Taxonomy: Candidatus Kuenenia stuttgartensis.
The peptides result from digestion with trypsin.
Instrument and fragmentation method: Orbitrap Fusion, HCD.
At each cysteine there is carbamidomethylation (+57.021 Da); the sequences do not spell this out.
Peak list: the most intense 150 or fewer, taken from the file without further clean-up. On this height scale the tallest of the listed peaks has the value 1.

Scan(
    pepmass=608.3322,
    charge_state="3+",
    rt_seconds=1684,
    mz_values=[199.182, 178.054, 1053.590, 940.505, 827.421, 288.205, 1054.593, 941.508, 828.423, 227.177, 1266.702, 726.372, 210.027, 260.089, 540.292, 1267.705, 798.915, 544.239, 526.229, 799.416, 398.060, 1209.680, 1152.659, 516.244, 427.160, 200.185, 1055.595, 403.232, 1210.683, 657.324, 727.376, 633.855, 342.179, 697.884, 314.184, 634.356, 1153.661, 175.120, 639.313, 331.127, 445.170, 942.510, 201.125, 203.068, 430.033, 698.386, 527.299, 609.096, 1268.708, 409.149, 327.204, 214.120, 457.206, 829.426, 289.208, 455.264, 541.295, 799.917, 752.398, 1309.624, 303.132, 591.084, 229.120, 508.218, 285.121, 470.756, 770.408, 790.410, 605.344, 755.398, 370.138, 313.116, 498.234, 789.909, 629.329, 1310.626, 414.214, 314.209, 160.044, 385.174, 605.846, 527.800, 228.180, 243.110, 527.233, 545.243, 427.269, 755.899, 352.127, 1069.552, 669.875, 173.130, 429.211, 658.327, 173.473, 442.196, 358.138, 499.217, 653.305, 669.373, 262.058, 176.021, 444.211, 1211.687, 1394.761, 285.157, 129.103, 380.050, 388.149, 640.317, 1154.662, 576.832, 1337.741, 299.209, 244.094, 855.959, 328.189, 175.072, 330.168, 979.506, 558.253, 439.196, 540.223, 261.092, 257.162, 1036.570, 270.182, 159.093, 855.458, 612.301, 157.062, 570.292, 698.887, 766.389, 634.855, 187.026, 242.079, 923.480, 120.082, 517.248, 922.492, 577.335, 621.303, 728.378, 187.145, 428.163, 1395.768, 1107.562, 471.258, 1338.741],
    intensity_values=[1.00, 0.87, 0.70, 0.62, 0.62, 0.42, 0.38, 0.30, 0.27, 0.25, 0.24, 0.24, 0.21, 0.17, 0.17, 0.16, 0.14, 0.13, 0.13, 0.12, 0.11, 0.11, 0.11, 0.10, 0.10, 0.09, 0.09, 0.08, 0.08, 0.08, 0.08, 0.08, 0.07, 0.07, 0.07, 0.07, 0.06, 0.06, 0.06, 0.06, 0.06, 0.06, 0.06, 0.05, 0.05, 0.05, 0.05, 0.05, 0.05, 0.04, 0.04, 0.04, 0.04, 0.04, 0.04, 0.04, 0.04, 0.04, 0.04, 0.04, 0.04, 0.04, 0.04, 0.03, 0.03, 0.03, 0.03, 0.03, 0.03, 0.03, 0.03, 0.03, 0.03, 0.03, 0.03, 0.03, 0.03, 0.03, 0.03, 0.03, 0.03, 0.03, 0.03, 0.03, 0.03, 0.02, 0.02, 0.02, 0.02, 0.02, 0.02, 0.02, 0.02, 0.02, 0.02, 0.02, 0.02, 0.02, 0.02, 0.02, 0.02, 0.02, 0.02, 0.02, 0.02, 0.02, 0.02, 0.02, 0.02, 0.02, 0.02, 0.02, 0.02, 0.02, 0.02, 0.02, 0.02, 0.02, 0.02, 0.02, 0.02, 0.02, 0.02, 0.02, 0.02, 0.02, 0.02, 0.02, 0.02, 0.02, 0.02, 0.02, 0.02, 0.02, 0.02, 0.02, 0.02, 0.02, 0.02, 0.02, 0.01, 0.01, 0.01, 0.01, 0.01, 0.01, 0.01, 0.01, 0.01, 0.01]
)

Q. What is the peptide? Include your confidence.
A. IISDGAGGVIITWHDLR
Chance of being right: 99%

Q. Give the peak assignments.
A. y1+ 175.120; y2+ 288.205; y3+ 403.232; y4+ 540.292; y5+ 726.372; y6+ 827.421; y6++ 414.214; y7+ 940.505; y7++ 470.756; y8+ 1053.590; y8++ 527.299; y9+ 1152.659; y9++ 576.832; y10+ 1209.680; y10++ 605.344; y11+ 1266.702; y11++ 633.855; y12+ 1337.741; y12++ 669.373; y13+ 1394.761; y13++ 697.884; y14++ 755.398; y15++ 798.915; y16++ 855.458; b2+ 227.177; b3+ 314.209; b9+ 770.408; y7-H2O+ 922.492; y7-NH3+ 923.480; y8-NH3+ 1036.570; y15-H2O++ 789.909; b9-H2O+ 752.398; a2+ 199.182; internal IS-CO 173.130; internal SD-CO 175.072; internal IS 201.125; internal SD 203.068; internal GGV 214.120; internal DL 229.120; internal SDG-H2O 242.079; internal GAGG 243.110; internal DGA 244.094; internal SDG 260.089; internal GVI 270.182; internal AGGV 285.157; internal GGVI 327.204; internal SDGA 331.127; internal TWHD 540.223; imm(W) 159.093; a2+ iso1 200.185; b2+ iso1 228.180; internal SDG iso1 261.092; y2+ iso1 289.208; y7++ iso1 471.258; y8++ iso1 527.800; y4+ iso1 541.295; y9++ iso1 577.335; y10++ iso1 605.846; y11++ iso1 634.356; y11++ iso2 634.855; y12++ iso1 669.875; y13++ iso1 698.386; y13++ iso2 698.887; y5+ iso1 727.376; y5+ iso2 728.378; y14++ iso1 755.899; y15-H2O++ iso1 790.410; y15++ iso1 799.416; y15++ iso2 799.917; y6+ iso1 828.423; y6+ iso2 829.426; y16++ iso1 855.959; y7+ iso1 941.508; y7+ iso2 942.510; y8+ iso1 1054.593; y8+ iso2 1055.595; y9+ iso1 1153.661; y9+ iso2 1154.662; y10+ iso1 1210.683; y10+ iso2 1211.687; y11+ iso1 1267.705; y11+ iso2 1268.708; y12+ iso1 1338.741; y13+ iso1 1395.768

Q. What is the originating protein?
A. Exported protein (KsCSTR_01660, Q1PUX8, Kuenenia stuttgartiensis), residues 109 to 125.